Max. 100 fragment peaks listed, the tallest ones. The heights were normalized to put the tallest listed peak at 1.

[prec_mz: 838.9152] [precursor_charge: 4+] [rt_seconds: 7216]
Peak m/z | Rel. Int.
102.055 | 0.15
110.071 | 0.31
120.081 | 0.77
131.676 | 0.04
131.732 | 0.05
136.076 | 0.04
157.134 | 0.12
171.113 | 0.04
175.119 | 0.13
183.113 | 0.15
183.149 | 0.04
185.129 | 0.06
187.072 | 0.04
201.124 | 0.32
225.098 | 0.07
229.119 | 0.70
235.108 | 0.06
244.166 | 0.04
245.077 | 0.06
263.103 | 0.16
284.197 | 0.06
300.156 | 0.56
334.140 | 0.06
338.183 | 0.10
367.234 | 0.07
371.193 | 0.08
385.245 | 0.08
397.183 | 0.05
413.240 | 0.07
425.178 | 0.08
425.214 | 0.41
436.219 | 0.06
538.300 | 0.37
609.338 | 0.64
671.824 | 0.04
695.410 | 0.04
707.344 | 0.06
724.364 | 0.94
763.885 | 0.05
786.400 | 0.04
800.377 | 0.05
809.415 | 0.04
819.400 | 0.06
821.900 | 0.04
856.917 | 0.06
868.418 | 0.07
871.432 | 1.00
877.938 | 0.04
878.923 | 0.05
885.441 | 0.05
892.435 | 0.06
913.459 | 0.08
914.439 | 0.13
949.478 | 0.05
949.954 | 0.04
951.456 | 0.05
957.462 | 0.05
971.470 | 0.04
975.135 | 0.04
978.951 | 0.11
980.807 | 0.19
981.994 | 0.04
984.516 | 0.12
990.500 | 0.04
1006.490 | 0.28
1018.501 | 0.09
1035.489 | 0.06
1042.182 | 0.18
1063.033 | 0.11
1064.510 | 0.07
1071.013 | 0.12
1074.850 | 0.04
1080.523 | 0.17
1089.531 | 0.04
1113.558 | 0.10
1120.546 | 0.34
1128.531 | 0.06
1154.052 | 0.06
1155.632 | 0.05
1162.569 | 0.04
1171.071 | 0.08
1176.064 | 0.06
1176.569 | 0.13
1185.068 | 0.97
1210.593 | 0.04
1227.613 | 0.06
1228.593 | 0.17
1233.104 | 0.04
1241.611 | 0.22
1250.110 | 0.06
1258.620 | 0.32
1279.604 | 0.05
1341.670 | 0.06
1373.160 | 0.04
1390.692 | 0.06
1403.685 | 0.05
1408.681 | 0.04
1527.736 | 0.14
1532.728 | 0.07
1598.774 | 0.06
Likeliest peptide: LDALAGSHPIEVDVNHVDEIDEIFDAISYR
Posterior probability: 0.99
Chemical formula: C148H226N38O51
Calculated monoisotopic mass: 3351.6259 Da
Error: +1.7 ppm
Cleavages seen: 15 of 29
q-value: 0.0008
Precursor neutral mass: 3351.632 Da
Stretches of unproven order: A5-E19
Peak annotations: 102.06 immonium E | 110.07 immonium H | 120.08 immonium F | 136.08 immonium Y | 157.13 AL-CO internal | 175.12 y1 | 185.13 AL internal | 187.07 DA internal | 201.12 a2 | 225.10 SH internal | 229.12 b2 | 235.11 FD-CO internal | 245.08 DE internal | 263.10 FD internal | 300.16 b3 | 334.14 FDA internal | 338.18 y2 | 371.19 DALA internal | 385.25 a4 | 413.24 b4 | 425.21 y3 | 436.22 y7++ | 538.30 y4 | 609.34 y5 | 707.34 y6-NH3 | 724.36 y6 | 871.43 y7 | 980.81 y26+++ | 984.52 y8 | 1006.49 b19++ | 1018.50 y27+++ | 1042.18 y28+++ | 1063.03 b20++ | 1080.52 y29+++ | 1113.56 y9 | 1120.55 b21++ | 1176.06 b22-H2O++ | 1176.57 b22-H2O++ M+1 | 1185.07 b22++ | 1228.59 y10 | 1233.10 b23-NH3++ | 1241.61 b23++ | 1341.67 y11

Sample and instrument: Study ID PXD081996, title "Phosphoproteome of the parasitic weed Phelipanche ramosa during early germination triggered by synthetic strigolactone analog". Conditions of this sample: organism: Phelipanche ramosa; material: seeds. The digesting enzyme was trypsin. Which instrument and fragmentation? Orbitrap Exploris 240 and HCD.